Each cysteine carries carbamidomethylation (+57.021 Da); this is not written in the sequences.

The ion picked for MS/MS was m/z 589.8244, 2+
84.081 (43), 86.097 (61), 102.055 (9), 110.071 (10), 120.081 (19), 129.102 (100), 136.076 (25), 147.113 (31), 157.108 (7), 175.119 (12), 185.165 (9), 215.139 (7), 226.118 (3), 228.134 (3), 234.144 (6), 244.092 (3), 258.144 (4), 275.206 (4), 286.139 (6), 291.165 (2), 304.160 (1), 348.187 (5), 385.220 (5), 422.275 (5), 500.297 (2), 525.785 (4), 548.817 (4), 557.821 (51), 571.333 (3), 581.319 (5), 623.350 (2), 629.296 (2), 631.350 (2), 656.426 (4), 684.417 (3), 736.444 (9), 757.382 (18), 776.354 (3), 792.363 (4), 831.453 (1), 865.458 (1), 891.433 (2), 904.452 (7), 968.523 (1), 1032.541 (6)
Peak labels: {"y_1+ +K": 147.11, "y_2+ +S": 234.14, "y_3+ +G": 291.17, "y_4+ +G": 348.19, "b_4+": 500.30, "b_5+ +A": 571.33, "b_6+ +I": 684.42, "b_7+ +M[+15.9949]": 831.45, "y_1-H2O+": 129.10, "b_10-CH4SO+": 968.52, "a_6+": 656.43, "p-CH4SO++": 557.82, "imm. K-NH3": 84.08, "imm. L/I": 86.10, "imm. F": 120.08}
Likeliest peptide: RPFVAIM[+15.9949]GGSK
Reliability: 0.99
Alternative assignments: none in contention
Formula: C52H87N15O14S
Calculated mass: 1177.6278 Da
Error: +5.5 ppm
Matched intensity: 65%
Bonds covered: 7 of 10
Order not shown by the fragments: R1-V4

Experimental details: The digestion used trypsin. Measured on Q Exactive HF.